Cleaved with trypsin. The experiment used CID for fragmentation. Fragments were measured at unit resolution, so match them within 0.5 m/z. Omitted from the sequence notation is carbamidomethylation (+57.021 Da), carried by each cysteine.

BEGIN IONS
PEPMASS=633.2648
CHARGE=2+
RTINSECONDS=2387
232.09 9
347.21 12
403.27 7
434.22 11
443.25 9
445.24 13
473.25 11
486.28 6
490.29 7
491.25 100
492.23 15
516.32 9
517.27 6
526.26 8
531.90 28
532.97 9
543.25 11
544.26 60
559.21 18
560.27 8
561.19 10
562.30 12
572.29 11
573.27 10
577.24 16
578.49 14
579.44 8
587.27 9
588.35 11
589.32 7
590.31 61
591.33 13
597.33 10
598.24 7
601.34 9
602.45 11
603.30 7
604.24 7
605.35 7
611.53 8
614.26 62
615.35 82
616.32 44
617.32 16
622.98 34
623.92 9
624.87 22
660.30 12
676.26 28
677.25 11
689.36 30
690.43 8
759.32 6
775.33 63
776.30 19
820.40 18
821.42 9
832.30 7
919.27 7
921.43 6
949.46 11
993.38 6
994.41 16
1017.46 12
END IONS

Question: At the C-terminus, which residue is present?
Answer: Arginine, symbol R.

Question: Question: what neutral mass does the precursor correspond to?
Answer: Using (m/z − 1.00728) × 2, the mass is 1264.515 Da.

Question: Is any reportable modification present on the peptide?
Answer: Yes. Mods: cyclisation to pyroglutamate on the N-terminus and oxidation on M5.

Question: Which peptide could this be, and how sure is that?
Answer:
#1 (-17.03)-QGCTM(+15.99)VVGSDGR (prob. 0.99)

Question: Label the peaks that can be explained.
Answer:
232.09  y2
347.21  y3
434.22  y4
473.25  y5-H2O
491.25  y5
492.23  y5 iso1
559.21  b5-H2O
560.27  b5-H2O iso1
572.29  y6-H2O
577.24  b5
590.31  y6
591.33  y6 iso1
676.26  b6
677.25  b6 iso1
689.36  y7
690.43  y7 iso1
775.33  b7
776.30  b7 iso1
832.30  b8
919.27  b9
1017.46  b10-NH3